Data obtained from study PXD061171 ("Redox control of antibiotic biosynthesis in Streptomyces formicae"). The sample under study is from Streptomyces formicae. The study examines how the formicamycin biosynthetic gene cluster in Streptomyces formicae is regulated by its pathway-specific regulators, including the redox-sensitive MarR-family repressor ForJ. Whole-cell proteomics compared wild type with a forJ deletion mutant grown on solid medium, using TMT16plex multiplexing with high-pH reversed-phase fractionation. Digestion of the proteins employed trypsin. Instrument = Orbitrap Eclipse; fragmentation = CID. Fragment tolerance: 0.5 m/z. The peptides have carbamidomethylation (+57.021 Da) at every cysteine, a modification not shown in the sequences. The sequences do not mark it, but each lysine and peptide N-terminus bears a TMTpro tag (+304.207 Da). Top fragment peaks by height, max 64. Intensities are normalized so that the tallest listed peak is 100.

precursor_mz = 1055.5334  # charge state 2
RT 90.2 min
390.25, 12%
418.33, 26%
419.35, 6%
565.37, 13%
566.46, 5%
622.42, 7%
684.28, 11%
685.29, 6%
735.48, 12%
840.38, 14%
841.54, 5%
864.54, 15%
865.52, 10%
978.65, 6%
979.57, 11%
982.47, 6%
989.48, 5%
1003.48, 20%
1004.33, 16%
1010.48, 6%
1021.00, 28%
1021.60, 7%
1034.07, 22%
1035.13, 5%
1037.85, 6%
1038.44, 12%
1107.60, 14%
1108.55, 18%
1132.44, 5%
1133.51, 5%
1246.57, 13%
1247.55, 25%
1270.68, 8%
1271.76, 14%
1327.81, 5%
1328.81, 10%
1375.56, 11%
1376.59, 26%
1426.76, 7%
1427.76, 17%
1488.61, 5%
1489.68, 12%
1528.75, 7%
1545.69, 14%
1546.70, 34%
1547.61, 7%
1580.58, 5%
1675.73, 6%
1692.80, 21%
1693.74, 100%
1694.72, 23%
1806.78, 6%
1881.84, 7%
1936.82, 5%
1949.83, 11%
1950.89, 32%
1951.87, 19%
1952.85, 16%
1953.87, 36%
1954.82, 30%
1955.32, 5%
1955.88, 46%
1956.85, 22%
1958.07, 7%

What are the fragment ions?
390.25 = a1, 418.33 = b1, 419.35 = b1 M+1, 565.37 = b2, 566.46 = b2 M+1, 622.42 = b3, 684.28 = y5, 685.29 = y5 M+1, 735.48 = b4, 840.38 = y7, 841.54 = y7 M+1, 864.54 = b5, 865.52 = b5 M+1, 978.65 = b6, 1003.48 = y8, 1004.33 = y8 M+1, 1107.60 = b7, 1132.44 = y9, 1246.57 = y10, 1270.68 = b8, 1327.81 = b9, 1375.56 = y11, 1426.76 = b10, 1488.61 = y12, 1528.75 = y13-17, 1545.69 = y13, 1675.73 = y14-17, 1692.80 = y14

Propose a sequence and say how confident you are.
IFGLENEYGVTCTFR
Certainty: high
Competing matches: none close

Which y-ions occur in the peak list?
y5, y7, y8, y9, y10, y11, y12, y13 and y14.

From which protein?
Pup--protein ligase (pafA, A0ABY3WNA6), residues 5 to 19.

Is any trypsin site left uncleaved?
None present.